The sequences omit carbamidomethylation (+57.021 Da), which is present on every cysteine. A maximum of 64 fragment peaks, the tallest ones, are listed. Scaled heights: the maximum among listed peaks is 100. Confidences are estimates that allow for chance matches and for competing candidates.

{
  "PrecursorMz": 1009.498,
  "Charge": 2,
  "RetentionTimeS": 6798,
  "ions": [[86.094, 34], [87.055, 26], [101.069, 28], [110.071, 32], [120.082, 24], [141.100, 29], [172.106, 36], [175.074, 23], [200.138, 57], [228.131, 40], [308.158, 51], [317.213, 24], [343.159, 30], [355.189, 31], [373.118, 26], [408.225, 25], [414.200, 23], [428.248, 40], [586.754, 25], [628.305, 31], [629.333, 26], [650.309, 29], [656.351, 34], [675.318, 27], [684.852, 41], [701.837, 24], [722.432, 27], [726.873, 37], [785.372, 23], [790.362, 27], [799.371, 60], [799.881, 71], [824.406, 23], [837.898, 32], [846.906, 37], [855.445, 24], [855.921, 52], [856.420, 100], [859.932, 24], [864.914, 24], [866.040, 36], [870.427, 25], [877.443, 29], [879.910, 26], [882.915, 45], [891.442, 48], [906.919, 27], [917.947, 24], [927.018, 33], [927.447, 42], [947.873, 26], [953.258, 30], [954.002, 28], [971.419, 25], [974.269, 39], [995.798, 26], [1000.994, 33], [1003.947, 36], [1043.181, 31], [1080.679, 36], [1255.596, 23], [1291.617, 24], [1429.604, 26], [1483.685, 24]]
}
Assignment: EEFHGVEVQSLLDNIAAF 0.40; or anything else 0.60
Peak assignments: imm(L/I) at 86.094; imm(N) at 87.055; imm(Q) at 101.069; imm(H) at 110.071; imm(F) at 120.082; y3 at 308.158; internal-LDN at 343.159; internal-DNIA at 414.200; internal-VQSL at 428.248; b11 2+ at 628.305; y6 at 650.309; b12 2+ at 684.852; b14-H2O 2+ at 790.362; b14 2+ at 799.371; b15-H2O 2+ at 846.906; b15 2+ at 855.921; b15 2+ iso1 at 856.420; b16-NH3 2+ at 882.915; b16 2+ at 891.442; b17-H2O 2+ at 917.947; parent-NH3 2+ at 1000.994; b11 at 1255.596; b13 at 1483.685

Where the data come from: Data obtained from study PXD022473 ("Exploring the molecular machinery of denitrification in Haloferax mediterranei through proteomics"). The biological source of the sample is Haloferax mediterranei ATCC 33500. Recorded for this sample: strain: R-4 (ATCC 33500); material: membrane fraction (detergent micelles); genotype: wild type; treatment: anaerobic with 50 mM nitrate (denitrifying); time: 6 days anaerobic incubation; medium: 20% salt water with 0.5% yeast extract; extract: Triton X-100 solubilised membrane proteins; method: reversed-phase peptide LC, positive ESI QTOF, Auto MS/MS. The protein sample was treated with trypsin for digestion. Fragment ions were generated by CID.